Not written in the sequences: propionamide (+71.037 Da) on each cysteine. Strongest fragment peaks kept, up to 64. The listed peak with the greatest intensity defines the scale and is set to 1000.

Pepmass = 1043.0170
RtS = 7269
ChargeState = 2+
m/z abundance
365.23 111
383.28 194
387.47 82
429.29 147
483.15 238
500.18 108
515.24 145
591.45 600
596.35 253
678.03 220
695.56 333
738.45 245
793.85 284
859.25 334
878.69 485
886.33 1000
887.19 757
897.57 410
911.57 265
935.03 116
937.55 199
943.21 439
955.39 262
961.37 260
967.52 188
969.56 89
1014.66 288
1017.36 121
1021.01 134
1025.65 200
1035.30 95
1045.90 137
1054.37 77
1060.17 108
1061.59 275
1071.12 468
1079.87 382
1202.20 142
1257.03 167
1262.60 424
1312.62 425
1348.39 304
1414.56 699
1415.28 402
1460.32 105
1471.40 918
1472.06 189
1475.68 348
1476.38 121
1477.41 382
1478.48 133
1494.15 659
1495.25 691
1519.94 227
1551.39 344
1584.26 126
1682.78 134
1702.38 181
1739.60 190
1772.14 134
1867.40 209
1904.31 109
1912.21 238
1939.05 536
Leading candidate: TVIWNGPM[Oxidation]GVFEFPEFAK (confidence 0.99)
Modified residues: oxidation on M8
Calculated monoisotopic mass: 2084.0077 Da
Precursor error: +5.6 ppm
Share of listed intensity explained: 34%
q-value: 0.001
Protein: Phosphoglycerate kinase (pgk, A0A4V1GMC8)
Protein positions: 314-331
Species: Eubacterium maltosivorans
Precursor neutral mass: 2084.019 Da
Stretches of unproven order: T1-V2, P7-V10, F11-E12, P14-E15, F16-A17
Peaks accounted for: 886.33 = y(15)^2+; 1471.40 = y(13); 1414.56 = y(12); 591.45 = y(5); 1939.05 = b(17); 943.21 = y(16)^2+; 897.57 = b(8)-H2O; 1014.66 = y(8); 793.85 = y(14)^2+; 955.39 = b(9)-NH3; 596.35 = b(5)-H2O; 738.45 = y(6); 365.23 = y(3); 500.18 = b(4); 1054.37 = b(10)-NH3

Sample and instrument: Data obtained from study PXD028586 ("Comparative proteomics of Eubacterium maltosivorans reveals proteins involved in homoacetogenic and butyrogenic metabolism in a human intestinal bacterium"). Sample origin: Eubacterium maltosivorans. Eubacterium maltosivorans, a human intestinal acetogen, was grown on lactate plus acetate, on H2/CO2, or on glucose to find proteins involved in lactate use and in the Wood-Ljungdahl pathway. Cell proteomes from each growth condition (three biological replicates each) were compared. Proteolytic enzyme: trypsin. Peptides were fragmented with CID and the spectra were recorded on LTQ Orbitrap. MS2 resolution: low (0.5 m/z tolerance).